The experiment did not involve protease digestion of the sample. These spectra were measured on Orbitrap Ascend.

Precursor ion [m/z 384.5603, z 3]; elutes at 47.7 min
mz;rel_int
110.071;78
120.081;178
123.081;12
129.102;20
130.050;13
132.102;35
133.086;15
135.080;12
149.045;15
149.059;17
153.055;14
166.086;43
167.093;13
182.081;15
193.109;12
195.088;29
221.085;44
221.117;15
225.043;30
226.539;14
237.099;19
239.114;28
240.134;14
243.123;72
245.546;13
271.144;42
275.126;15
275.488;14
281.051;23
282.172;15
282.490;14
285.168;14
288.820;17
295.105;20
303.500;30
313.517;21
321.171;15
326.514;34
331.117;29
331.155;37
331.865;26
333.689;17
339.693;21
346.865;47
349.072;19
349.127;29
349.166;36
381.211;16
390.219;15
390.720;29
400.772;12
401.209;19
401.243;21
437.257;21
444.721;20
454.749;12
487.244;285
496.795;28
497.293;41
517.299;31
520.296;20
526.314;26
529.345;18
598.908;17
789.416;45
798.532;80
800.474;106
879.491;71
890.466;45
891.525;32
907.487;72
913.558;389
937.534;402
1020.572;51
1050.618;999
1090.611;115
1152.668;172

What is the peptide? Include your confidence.
THDRIRQLI (99%)

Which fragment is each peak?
{"y1": 132.102, "y4": 529.345, "y6": 798.532, "y7": 913.558, "y8": 1050.618, "b2": 239.114, "b6^2+": 390.219, "b7": 907.487, "b8": 1020.572, "y8-NH3^2+": 517.299, "b6-H2O^2+": 381.211, "b7-NH3": 890.466, "a7": 879.491, "int. RQ": 285.168, "Imm-H": 110.071}

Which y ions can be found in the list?
y1, y4, y6, y7 and y8.

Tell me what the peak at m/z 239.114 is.
m/z 239.114 = b2; the first 2 residues (TH), charge 1+.

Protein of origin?
Phosphatidylinositol 3,4,5-trisphosphate 5-phosphatase 2 (INPPL1, O15357), residues 360 to 368.